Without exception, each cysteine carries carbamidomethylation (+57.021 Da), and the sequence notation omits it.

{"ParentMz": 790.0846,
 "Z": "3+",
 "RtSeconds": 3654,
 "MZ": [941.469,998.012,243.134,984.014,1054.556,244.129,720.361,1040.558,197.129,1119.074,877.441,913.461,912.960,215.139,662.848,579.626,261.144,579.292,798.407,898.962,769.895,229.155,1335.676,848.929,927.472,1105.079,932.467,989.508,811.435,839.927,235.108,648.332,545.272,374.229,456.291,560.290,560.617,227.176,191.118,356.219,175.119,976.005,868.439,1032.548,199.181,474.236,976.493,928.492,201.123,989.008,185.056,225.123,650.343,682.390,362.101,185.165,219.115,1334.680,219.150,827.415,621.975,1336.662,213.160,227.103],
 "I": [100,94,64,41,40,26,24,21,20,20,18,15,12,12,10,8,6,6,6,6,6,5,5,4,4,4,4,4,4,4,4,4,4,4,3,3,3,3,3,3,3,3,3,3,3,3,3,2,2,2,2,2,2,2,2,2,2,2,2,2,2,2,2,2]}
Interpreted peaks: 185.165 -> a2; 199.181 -> internal LL-CO; 213.160 -> b2; 227.103 -> internal PE; 227.176 -> internal LL; 243.134 -> y2-H2O; 261.144 -> y2; 356.219 -> y3-H2O; 374.229 -> y3; 456.291 -> b4; 662.848 -> b11^2; 682.390 -> b6; 720.361 -> b12^2; 769.895 -> b13^2; 798.407 -> b14^2; 811.435 -> b7; 839.927 -> b15-H2O^2; 848.929 -> b15^2; 868.439 -> b16-H2O^2; 877.441 -> b16^2; 912.960 -> b17^2; 913.461 -> b17^2 13C; 932.467 -> b18-H2O^2; 941.469 -> b18^2; 989.008 -> b19-H2O^2; 989.508 -> b19-NH3^2; 998.012 -> b19^2; 1054.556 -> b20^2; 1119.074 -> b21^2
Suggested sequence: IVSRPEELREDDVGTGAGLLEI
Match probability: 99%
Elemental formula: C101H170N28O37 | Cleavages seen: 15 of 21 | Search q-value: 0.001 | Organism: Homo sapiens | Measured neutral mass: 2367.232 Da | Residues whose order the peaks leave open: I1-V2, S3-R4, P5-E6, L8-D11

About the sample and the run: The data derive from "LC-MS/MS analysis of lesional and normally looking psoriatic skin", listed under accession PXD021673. Material from Homo sapiens was analysed. Recorded for this sample: material: healthy skin; clinical group: healthy volunteer. Proteins were subjected to digestion with trypsin. Precursors were fragmented using HCD; instrument: Q Exactive.